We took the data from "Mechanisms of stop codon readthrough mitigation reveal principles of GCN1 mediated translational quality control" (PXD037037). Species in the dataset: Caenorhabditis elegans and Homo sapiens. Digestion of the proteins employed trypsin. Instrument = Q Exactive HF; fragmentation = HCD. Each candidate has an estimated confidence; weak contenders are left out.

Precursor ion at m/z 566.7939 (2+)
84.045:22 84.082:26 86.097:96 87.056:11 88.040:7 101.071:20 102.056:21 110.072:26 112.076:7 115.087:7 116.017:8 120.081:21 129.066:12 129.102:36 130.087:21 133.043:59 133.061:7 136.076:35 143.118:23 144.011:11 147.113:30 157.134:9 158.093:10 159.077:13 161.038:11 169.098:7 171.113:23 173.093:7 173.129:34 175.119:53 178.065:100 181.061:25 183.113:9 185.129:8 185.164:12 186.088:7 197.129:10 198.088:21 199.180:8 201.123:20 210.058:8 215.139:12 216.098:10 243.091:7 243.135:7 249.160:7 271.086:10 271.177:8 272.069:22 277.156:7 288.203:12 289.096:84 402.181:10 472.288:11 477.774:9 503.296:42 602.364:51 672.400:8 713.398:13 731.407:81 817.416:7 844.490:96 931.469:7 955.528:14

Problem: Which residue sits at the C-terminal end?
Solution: Arginine, symbol R.

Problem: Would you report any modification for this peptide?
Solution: Yes, this peptide carries carbamidomethylation on C1.

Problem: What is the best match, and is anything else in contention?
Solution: {"C[+57.0215]QIEVSQIR": "99%"}

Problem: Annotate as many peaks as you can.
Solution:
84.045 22 immonium E-H2O
84.082 26 ?
86.097 96 immonium L/I
87.056 11 ?
88.040 7 ?
101.071 20 immonium Q
102.056 21 immonium E
110.072 26 ?
112.076 7 ?
115.087 7 ?
116.017 8 ?
120.081 21 ?
129.066 12 ?
129.102 36 ?
130.087 21 ?
133.043 59 a1
133.061 7 ?
136.076 35 ?
143.118 23 ?
144.011 11 ?
147.113 30 ?
157.134 9 ?
158.093 10 y1-NH3
159.077 13 ?
161.038 11 ?
169.098 7 ?
171.113 23 ?
173.093 7 ?
173.129 34 ?
175.119 53 y1
178.065 100 ?
181.061 25 ?
183.113 9 ?
185.129 8 ?
185.164 12 ?
186.088 7 ?
197.129 10 ?
198.088 21 internal SQ-H2O
199.180 8 ?
201.123 20 ?
210.058 8 ?
215.139 12 internal IE-CO
216.098 10 internal SQ
243.091 7 ?
243.135 7 internal IE
249.160 7 ?
271.086 10 b2-H2O
271.177 8 y2-NH3
272.069 22 b2-NH3
277.156 7 ?
288.203 12 y2
289.096 84 b2
402.181 10 b3
472.288 11 ?
477.774 9 y8-H2O++
503.296 42 y4
602.364 51 y5
672.400 8 ?
713.398 13 y6-H2O
731.407 81 y6
817.416 7 ?
844.490 96 y7
931.469 7 ?
955.528 14 y8-NH3

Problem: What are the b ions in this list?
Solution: b2 and b3.

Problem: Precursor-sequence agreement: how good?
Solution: Referenced to the computed m/z of 566.7926, the error is +2.3 ppm.

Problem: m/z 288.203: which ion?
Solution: The m/z 288.203 peak is y2, meaning the last 2 residues (IR), charge 1+.

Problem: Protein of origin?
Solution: Myosin-2 (myo-2, P12845, Caenorhabditis elegans), residues 1577 to 1585.